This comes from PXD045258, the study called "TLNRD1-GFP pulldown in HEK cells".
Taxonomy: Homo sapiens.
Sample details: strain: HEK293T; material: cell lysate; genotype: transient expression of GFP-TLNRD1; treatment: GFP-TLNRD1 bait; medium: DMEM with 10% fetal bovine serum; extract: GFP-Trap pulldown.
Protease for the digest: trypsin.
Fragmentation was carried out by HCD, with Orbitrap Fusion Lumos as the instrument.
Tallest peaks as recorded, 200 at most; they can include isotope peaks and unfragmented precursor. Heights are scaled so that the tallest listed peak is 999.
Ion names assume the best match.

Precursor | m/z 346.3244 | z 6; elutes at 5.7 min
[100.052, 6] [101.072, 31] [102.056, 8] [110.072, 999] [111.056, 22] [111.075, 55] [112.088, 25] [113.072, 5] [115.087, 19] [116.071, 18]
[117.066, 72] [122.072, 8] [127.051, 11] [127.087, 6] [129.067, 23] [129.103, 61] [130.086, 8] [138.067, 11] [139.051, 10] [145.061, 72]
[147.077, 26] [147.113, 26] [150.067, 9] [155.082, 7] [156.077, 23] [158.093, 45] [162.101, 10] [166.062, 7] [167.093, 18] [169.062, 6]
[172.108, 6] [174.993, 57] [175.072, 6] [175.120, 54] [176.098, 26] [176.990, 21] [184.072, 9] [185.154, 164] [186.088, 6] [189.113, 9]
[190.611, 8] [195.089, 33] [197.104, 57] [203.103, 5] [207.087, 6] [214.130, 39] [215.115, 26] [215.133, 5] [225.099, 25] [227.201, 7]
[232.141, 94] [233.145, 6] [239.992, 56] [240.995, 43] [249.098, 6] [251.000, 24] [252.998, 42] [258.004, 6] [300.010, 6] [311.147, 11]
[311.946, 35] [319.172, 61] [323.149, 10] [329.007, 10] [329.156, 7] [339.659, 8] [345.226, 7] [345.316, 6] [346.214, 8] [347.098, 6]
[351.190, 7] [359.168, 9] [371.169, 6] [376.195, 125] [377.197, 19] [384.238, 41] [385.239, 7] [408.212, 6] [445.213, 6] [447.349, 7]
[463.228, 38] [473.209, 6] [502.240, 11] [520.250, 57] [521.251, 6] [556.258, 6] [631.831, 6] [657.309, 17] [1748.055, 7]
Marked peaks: 175.120 = y1 | 232.141 = y2 | 319.172 = y3 | 376.195 = y4 | 463.228 = y5 | 520.250 = y6 | 657.309 = y7 | 329.156 = y7(2+) | 214.130 = b2 | 351.190 = b3 | 176.098 = b3(2+) | 408.212 = b4 | 158.093 = y1-NH3 | 215.115 = y2-NH3 | 359.168 = y4-NH3 | 445.213 = y5-H2O | 502.240 = y6-H2O | 197.104 = b2-NH3 | 167.093 = b3-H2O(2+) | 311.147 = b7-H2O(2+) | 339.659 = b8-H2O(2+) | 117.066 = int GS-CO | 127.051 = int GS-H2O | 145.061 = int GS | 147.077 = int SS-CO | 175.072 = int SS | 186.088 = int GQ | 195.089 = int HG | 207.087 = int HS-H2O | 225.099 = int HS | 323.149 = int HGQ | 101.072 = Q immonium | 110.072 = H immonium | 112.088 = R-NH3 immonium | 111.075 = H immonium 13C | 215.133 = b2 13C | 233.145 = y2 13C | 377.197 = y4 13C | 521.251 = y6 13C
Proposed sequence: GRHGSGSGHSSSHGQHGSGSGR
Estimated confidence: 90%
Modified residues: none
Elemental formula: C78H121N37O31
Calculated mass: 2071.9029 Da
Mass error: -0.1 ppm
Bonds covered: 10 of 21
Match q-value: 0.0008
Neutral mass: 2071.903 Da
Order not shown by the fragments: G1-R2, S5-Q15